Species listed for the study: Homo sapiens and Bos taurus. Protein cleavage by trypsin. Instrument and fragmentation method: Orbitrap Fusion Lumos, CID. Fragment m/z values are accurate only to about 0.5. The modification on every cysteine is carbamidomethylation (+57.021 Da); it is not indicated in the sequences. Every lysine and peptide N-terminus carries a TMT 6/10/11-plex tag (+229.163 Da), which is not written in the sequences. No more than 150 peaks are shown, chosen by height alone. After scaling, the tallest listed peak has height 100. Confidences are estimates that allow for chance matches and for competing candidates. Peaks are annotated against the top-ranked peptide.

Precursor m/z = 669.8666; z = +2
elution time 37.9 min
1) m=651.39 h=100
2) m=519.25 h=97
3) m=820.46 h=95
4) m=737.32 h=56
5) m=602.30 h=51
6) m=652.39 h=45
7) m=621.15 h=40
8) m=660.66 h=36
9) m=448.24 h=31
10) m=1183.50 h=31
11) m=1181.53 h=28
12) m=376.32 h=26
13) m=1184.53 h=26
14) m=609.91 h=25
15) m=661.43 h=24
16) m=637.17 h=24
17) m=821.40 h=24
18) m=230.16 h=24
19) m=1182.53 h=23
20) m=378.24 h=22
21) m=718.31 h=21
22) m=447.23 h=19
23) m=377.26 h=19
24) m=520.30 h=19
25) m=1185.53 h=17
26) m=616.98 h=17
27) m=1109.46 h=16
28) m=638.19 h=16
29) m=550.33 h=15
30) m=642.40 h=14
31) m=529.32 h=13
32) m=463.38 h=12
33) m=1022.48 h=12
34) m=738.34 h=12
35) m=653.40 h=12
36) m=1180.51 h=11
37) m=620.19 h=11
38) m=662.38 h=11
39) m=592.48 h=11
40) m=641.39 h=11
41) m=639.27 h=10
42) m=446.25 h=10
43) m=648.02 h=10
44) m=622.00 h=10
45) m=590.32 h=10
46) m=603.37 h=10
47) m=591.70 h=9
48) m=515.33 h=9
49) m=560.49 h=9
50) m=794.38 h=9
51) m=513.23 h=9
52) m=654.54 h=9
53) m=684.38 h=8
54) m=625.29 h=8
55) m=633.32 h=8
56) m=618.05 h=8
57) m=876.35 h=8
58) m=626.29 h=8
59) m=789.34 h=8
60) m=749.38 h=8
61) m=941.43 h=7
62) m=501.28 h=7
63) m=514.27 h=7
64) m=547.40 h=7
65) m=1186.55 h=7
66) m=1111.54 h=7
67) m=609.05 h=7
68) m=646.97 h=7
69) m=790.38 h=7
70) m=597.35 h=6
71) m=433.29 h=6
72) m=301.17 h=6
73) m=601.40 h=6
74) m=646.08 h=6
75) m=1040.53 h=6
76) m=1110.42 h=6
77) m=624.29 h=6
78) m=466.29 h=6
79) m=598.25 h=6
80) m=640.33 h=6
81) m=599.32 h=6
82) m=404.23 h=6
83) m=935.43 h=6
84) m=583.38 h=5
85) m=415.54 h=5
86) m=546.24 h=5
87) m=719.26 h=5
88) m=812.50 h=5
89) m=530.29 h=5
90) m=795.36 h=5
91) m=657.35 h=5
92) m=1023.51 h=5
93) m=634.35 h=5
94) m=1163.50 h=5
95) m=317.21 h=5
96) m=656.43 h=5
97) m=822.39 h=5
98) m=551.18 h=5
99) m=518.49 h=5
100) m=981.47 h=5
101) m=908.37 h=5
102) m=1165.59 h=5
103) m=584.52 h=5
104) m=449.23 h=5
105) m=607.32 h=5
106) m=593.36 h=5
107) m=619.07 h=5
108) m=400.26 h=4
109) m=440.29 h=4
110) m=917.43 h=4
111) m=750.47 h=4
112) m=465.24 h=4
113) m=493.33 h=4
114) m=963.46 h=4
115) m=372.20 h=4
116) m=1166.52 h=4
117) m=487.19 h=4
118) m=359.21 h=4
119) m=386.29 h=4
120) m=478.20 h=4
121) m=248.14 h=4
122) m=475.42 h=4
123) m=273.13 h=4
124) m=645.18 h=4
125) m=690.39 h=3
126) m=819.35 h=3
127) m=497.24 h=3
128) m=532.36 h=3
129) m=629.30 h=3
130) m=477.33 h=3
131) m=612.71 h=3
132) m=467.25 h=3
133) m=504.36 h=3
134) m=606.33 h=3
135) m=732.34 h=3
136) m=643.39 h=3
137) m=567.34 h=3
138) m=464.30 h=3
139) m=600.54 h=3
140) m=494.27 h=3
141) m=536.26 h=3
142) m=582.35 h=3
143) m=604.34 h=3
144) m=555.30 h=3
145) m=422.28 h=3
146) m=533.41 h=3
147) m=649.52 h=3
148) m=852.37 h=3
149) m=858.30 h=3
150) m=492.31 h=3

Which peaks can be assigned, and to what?
| m/z | ion |
|---|---|
| 317.21 | b1 |
| 359.21 | y1-NH3 |
| 376.32 | y1 or a2 |
| 386.29 | b2-H2O |
| 404.23 | b2 |
| 446.25 | y2-NH3 |
| 463.38 | y2 |
| 464.30 | y2 13C |
| 501.28 | b3-H2O |
| 519.25 | b3 |
| 520.30 | b3 13C |
| 532.36 | y3-H2O |
| 550.33 | y3 |
| 551.18 | y3 13C |
| 590.32 | b4 |
| 660.66 | parent-H2O++ |
| 718.31 | b5 |
| 719.26 | b5 13C |
| 749.38 | y5 |
| 750.47 | y5 13C |
| 789.34 | b6 |
| 820.46 | y6 |
| 821.40 | y6 13C |
| 876.35 | b7 |
| 917.43 | y7-H2O |
| 963.46 | b8 |
| 1022.48 | y8 |
| 1023.51 | y8 13C |

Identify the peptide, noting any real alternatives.
1. SSDAQASSK - 0.99

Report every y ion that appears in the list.
y2, y3, y5, y6 and y8.

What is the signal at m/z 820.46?
At m/z 820.46: y6, corresponding to the last 6 residues (AQASSK), charge 1+.

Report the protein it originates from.
Actin-related protein 5 (ACTR5, Q9H9F9, Homo sapiens), residues 586 to 594.